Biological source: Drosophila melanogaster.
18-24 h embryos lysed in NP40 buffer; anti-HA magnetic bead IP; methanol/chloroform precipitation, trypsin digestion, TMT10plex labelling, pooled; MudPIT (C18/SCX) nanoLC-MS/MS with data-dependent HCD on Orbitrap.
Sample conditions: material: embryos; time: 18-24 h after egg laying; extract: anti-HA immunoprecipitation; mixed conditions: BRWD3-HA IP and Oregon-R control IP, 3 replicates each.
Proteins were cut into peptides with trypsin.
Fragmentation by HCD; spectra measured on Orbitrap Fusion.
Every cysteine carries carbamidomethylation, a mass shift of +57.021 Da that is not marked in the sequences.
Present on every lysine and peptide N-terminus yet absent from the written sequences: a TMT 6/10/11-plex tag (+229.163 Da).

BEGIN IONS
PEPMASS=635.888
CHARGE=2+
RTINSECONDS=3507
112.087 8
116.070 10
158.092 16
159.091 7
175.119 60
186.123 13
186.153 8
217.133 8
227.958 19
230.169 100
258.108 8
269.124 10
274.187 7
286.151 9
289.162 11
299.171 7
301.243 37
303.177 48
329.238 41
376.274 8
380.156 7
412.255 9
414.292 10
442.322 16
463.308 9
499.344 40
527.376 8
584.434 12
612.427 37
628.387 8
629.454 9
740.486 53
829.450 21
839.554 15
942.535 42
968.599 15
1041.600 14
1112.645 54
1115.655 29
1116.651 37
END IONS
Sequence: VLGLQVEQR [0.99]
Modified residues: only the fixed ones
Chemical formula: C53[13C]4H100N15[15N]O16
Explained intensity: 68%
Backbone bonds with an ion: 8 of 8
Observed mass: 1269.761 Da
Peak assignments: 112.087 immonium R-NH3 | 158.092 y1-NH3 | 175.119 y1 | 230.169 tag ion | 258.108 internal EQ | 286.151 y2-NH3 | 299.171 internal GLQ | 301.243 a1 | 303.177 y2 | 329.238 b1 | 412.255 internal LGLQ | 442.322 b2 | 499.344 b3 | 584.434 a4 | 612.427 b4 | 740.486 b5 | 829.450 y7 | 839.554 b6 | 942.535 y8 | 968.599 b7